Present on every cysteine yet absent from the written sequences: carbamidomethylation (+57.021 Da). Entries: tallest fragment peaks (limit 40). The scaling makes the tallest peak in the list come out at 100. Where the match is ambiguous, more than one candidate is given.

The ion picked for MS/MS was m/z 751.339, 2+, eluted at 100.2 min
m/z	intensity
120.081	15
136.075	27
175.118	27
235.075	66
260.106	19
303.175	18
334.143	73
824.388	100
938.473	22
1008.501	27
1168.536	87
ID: M(ox)SVCAISFTENAR (probable)
Matched intensity: 86%; Cleavages seen: 5 of 12; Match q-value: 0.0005; Source protein: RL18, ribosomal protein 18, 60S large ribosomal subunit (RL18, B5YMU6); Stretches of unproven order: M1-S2, A5-I6, S7-A12
Interpreted peaks: immonium F at 120.081; y1 at 175.118; b2 at 235.075; internal-VC at 260.106; b3 at 334.143; y7 at 824.388; y9 at 1008.501; y10 at 1168.536

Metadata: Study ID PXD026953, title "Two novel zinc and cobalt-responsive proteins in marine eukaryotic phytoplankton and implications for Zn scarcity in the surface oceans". Sample details: organism: Thalassiosira pseudonana; strain: CCMP1335; material: whole cells; treatment: zinc added (no cobalt); time: log phase; medium: EDTA-buffered trace metal seawater medium. Digestion protease: trypsin. Source instrument: Q Exactive.